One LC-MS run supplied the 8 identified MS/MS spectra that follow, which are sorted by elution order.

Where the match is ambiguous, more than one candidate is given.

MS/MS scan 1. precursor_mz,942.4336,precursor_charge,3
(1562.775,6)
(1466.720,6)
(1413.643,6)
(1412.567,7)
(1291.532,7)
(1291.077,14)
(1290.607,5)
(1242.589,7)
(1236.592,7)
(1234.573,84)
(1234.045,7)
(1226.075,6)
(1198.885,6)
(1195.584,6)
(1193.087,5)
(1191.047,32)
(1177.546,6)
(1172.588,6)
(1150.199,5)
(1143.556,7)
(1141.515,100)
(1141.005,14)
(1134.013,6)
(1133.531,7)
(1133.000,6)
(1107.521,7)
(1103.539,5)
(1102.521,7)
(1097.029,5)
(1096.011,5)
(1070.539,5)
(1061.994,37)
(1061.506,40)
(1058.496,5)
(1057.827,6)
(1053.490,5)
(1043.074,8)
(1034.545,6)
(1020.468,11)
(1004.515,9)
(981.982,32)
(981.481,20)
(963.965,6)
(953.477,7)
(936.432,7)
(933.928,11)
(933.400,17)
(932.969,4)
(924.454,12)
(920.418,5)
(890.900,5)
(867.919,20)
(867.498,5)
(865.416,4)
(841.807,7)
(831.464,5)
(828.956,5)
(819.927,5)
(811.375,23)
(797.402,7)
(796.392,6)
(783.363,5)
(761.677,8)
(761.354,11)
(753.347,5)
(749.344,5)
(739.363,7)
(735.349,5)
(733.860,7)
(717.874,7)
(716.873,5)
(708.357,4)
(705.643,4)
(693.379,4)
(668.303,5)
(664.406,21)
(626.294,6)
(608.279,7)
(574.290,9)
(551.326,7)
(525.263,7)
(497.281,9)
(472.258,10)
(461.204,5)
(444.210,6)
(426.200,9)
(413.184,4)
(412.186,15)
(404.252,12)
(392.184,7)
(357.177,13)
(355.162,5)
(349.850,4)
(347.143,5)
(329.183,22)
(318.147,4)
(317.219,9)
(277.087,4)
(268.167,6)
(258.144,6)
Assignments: 258.144 int(GIS); 329.183 a4; 357.177 b4; 426.200 b5-H2O; 444.210 b5; 525.263 b6-H2O; 811.375 y14^2; 831.464 y6; 867.919 y15^2; 924.454 y16^2; 936.432 p-NH3^3; 981.481 y18^2; 981.982 y18^2 M+1; 1133.000 y20-NH3^2; 1141.515 y20^2; 1143.556 y9-NH3; 1191.047 y21^2; 1234.573 y22^2
Candidate peptides:
- DAGISVC[Carbamidomethyl]C[Carbamidomethyl]GGIIGMGESVDDRC[Carbamidomethyl]NLLR at M+1 (prob. 0.90)

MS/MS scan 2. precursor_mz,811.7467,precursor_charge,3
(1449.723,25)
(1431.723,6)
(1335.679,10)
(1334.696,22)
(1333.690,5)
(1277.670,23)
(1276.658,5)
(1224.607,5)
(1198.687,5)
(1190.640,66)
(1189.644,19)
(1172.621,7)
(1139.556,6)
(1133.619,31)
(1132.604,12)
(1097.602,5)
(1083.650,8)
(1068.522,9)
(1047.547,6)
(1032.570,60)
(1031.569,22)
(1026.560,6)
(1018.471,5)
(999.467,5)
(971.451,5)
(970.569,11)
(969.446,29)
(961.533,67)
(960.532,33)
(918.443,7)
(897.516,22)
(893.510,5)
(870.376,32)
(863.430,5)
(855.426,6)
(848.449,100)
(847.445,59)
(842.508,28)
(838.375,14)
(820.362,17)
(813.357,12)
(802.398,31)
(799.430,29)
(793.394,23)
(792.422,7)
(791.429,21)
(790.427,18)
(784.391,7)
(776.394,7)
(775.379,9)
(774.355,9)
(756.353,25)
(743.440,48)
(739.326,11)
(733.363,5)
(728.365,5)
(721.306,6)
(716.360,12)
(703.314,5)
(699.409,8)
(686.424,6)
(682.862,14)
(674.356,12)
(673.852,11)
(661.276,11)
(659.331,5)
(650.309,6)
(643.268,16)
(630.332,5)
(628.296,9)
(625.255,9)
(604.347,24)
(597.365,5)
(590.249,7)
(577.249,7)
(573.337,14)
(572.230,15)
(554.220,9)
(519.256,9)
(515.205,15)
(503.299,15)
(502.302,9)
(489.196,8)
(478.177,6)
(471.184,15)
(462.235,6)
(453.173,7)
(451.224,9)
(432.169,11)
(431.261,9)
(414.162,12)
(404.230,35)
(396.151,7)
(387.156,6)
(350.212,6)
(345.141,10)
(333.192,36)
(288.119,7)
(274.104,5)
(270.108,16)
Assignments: 451.224 b4-NH3; 462.235 y4; 519.256 y5; 813.357 y7; 870.376 y8; 893.510 b9; 969.446 y9; 1068.522 y10; 1139.556 y11; 1276.658 b13-NH3; 1277.670 b13-NH3 M+1
Candidate peptides:
- QPIEVGIGVNTGQAVVGYMGSAER at M+1 (prob. 0.90)

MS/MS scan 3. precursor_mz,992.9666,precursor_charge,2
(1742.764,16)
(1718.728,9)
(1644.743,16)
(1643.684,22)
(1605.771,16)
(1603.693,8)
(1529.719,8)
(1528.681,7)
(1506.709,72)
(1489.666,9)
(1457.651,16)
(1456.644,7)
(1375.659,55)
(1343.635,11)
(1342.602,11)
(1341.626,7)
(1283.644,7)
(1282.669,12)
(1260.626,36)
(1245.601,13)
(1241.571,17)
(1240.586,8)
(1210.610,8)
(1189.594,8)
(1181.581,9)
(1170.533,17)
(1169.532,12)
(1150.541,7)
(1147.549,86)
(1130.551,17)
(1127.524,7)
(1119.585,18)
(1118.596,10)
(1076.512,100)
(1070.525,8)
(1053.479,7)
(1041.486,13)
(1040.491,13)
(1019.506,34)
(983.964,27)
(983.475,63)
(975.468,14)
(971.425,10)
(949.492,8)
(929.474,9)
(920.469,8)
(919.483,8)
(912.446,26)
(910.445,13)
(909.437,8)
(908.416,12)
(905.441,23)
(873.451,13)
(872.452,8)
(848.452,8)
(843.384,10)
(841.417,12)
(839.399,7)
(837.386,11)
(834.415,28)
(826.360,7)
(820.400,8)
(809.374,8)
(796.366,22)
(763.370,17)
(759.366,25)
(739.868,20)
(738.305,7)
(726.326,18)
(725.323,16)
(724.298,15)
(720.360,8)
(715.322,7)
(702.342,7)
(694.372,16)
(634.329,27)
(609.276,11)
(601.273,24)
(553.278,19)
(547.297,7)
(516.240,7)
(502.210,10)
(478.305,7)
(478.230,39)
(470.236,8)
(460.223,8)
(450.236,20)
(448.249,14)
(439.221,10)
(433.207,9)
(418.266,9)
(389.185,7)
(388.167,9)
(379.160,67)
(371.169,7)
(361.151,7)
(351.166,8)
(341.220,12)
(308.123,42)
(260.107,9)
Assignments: 308.123 b3; 351.166 a4; 361.151 b4-H2O; 379.160 b4; 448.249 y4; 450.236 a5; 460.223 b5-H2O; 478.230 b5; 609.276 b6; 634.329 y5; 724.298 b7; 763.370 y6; 834.415 y7; 837.386 b8; 905.441 y8; 908.416 b9; 983.475 p-H2O^2; 983.964 p-NH3^2; 1019.506 y9; 1076.512 y10; 1147.549 y11; 1150.541 b12; 1260.626 y12; 1375.659 y13; 1489.666 y14-NH3; 1506.709 y14; 1605.771 y15
Candidate peptides:
- SGYAVMDLAGNAAEWTATR at M+1 (prob. 0.99)

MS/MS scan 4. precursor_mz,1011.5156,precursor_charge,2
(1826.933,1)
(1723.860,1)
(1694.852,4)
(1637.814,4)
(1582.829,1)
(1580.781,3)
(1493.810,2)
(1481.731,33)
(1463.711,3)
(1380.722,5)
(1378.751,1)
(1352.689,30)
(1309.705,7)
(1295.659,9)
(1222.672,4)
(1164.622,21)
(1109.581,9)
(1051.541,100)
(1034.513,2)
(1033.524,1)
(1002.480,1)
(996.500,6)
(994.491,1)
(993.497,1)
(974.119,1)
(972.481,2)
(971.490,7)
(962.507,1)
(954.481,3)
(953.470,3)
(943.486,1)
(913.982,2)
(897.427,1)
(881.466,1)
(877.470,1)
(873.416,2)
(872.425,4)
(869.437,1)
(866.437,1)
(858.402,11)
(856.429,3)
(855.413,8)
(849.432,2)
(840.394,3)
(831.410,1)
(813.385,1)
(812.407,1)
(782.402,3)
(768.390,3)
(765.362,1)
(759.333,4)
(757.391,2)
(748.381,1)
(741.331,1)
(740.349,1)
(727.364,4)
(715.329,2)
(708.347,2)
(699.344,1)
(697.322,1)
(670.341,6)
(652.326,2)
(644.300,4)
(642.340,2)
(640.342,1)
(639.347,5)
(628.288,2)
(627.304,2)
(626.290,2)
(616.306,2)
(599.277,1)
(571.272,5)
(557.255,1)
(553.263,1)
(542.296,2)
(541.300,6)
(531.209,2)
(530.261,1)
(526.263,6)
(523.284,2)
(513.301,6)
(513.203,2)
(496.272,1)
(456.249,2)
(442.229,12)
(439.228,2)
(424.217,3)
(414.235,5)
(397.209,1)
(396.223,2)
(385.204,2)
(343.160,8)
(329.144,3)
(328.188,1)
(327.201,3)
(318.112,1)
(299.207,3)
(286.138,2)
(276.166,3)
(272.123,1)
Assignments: 276.166 y2; 286.138 int(DLG); 318.112 int(EGM); 327.201 int(LGGV); 328.188 b3; 343.160 int(DLGG); 385.204 b4; 414.235 a5; 424.217 b5-H2O; 439.228 y3; 442.229 b5; 513.301 a6; 523.284 b6-H2O; 526.263 y4; 541.300 b6; 639.347 y5; 652.326 b7-H2O; 670.341 b7; 727.364 b8; 768.390 y6; 782.402 y14-NH3^2; 840.394 b9-H2O; 855.413 y7; 858.402 b9; 943.486 a10; 953.470 b10-H2O; 954.481 y8; 971.490 b10; 1033.524 y9-H2O; 1034.513 y9-NH3; 1051.541 y9; 1164.622 y10; 1295.659 y11; 1352.689 y12; 1463.711 y13-H2O; 1481.731 y13; 1580.781 y14; 1637.814 y15; 1694.852 y16
Candidate peptides:
- VDLGGVEGMIPVSELSYTR (prob. 0.99)

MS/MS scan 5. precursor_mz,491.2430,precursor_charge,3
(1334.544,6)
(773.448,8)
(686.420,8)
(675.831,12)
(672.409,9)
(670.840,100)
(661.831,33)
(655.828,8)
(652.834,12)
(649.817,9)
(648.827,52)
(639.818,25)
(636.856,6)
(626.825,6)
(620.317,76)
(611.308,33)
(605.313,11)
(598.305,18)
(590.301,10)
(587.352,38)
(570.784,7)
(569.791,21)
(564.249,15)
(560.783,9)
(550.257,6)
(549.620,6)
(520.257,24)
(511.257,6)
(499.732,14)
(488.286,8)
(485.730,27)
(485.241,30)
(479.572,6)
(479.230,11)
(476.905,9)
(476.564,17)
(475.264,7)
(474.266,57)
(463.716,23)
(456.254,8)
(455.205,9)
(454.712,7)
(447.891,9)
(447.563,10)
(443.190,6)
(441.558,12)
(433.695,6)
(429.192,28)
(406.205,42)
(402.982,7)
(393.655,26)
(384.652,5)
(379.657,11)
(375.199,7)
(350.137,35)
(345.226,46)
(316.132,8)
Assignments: 316.132 b3-H2O; 345.226 y3; 447.563 y12^3; 454.712 y8-H2O^2; 455.205 y8-NH3^2; 456.254 y4-H2O; 463.716 y8^2; 474.266 y4; 485.241 p-H2O^3; 511.257 y9-H2O^2; 520.257 y9^2; 560.783 y10-H2O^2; 569.791 y10^2; 587.352 y5; 611.308 y11-H2O^2; 620.317 y11^2; 661.831 y12-H2O^2; 670.840 y12^2; 686.420 y6; 773.448 y7
Candidate peptides:
- MTTVIDSVLEGLR + a calcium ion in place of two protons (+37.947 Da) (site open) (prob. 0.90)

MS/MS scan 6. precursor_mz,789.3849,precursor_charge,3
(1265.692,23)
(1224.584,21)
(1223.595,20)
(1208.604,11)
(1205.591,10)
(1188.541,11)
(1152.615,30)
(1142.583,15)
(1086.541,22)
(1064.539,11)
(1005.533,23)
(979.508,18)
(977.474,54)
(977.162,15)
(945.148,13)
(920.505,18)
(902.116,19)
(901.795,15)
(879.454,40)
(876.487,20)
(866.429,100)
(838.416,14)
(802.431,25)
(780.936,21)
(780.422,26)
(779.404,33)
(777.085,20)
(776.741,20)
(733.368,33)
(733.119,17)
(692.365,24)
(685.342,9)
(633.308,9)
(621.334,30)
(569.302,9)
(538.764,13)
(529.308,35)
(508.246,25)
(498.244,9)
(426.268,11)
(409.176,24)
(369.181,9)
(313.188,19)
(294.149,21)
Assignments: 294.149 y2; 409.176 y3; 508.246 y4; 621.334 y5; 633.308 b6; 692.365 y6; 779.404 y7; 802.431 y8-CH4SO; 838.416 y15^2; 866.429 y8; 979.508 y9; 1142.583 y10
Candidate peptides:
- AATFNQGFGTVEYLSSALVDM[Oxidation]K at M+1 (prob. 0.99)

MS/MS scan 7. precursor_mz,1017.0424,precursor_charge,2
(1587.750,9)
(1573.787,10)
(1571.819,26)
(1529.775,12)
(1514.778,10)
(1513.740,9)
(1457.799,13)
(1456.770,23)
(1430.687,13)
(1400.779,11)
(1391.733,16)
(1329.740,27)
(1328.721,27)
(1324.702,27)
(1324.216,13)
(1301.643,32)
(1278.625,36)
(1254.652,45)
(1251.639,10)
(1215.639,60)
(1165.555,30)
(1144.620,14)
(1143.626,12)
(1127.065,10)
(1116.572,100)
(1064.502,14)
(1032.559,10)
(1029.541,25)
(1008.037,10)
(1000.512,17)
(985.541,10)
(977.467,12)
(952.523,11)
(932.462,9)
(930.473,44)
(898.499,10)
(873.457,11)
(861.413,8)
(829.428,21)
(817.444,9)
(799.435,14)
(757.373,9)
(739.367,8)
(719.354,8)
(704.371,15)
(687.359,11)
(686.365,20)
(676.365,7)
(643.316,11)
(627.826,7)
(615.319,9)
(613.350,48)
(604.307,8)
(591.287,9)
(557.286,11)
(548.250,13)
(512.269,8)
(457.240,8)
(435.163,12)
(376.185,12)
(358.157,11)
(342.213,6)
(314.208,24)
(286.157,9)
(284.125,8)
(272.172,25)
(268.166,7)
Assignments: 272.172 y2; 314.208 b3; 376.185 int(LFD); 613.350 y5; 615.319 b6-H2O; 799.435 b8-H2O; 817.444 b8; 829.428 y7; 898.499 b9-H2O; 930.473 y8; 985.541 b10-H2O; 1008.037 p-NH3^2; 1029.541 y9; 1116.572 y10; 1215.639 y11; 1328.721 y12; 1456.770 y14; 1571.819 y15
Candidate peptides:
- TVLFDGALVSVTSEPLMPR at M+1 (prob. 0.99)

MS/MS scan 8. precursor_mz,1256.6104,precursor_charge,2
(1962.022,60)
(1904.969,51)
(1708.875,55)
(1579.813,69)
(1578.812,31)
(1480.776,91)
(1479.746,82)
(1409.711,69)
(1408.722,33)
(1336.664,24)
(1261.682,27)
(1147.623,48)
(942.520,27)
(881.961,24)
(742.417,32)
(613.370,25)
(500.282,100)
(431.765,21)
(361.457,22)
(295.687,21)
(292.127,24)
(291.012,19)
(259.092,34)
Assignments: 259.092 b2; 500.282 y4; 613.370 y5; 742.417 y6; 942.520 y8; 1408.722 y12; 1479.746 y13; 1578.812 y14; 1579.813 y14 M+1
Candidate peptides:
- EEYQGPVEVAFDGFTVELPLRD at M+2 (prob. 0.90)

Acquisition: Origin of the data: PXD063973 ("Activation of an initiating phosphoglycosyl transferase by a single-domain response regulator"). Sampled organism(s): Myxococcus xanthus DK 1622. Experimental condition: strain: DK1622 background; material: cells. The peptides come from proteins digested with trypsin. Instrument: Orbitrap Exploris 480 (fragmentation by HCD).